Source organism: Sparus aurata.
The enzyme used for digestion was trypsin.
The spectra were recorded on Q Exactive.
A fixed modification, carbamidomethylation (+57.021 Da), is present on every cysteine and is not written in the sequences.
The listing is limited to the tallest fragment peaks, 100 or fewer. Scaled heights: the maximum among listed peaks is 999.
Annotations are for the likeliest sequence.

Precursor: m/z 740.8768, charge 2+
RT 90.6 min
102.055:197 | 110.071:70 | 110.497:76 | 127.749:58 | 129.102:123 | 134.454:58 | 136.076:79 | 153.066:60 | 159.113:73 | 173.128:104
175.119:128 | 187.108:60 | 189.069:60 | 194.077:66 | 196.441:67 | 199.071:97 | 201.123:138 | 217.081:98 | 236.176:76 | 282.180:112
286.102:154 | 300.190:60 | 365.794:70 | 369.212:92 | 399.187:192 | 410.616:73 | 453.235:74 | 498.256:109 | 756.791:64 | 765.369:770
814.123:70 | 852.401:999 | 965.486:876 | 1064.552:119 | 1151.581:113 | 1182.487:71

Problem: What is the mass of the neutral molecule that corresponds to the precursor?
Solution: Mass (neutral) 1479.739 Da, computed as (m/z − 1.00728) × 2.

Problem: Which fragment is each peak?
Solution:
  102.055 imm E
  159.113 internal SV-CO
  173.128 a2
  175.119 y1
  187.108 internal SV
  199.071 internal SE-H2O
  201.123 b2
  217.081 internal SE
  282.180 internal SVL-H2O
  300.190 internal SVL
  399.187 b4-H2O
  498.256 b5-H2O
  765.369 y6
  852.401 y7
  965.486 y8
  1064.552 y9
  1151.581 y10

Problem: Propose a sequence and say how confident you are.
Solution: LSESVLSPSCFVR
How sure: 99%

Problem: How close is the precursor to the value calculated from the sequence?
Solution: With a calculated m/z of 740.8769, the error comes to -0.1 ppm.

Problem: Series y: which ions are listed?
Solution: y1, y6, y7, y8, y9 and y10.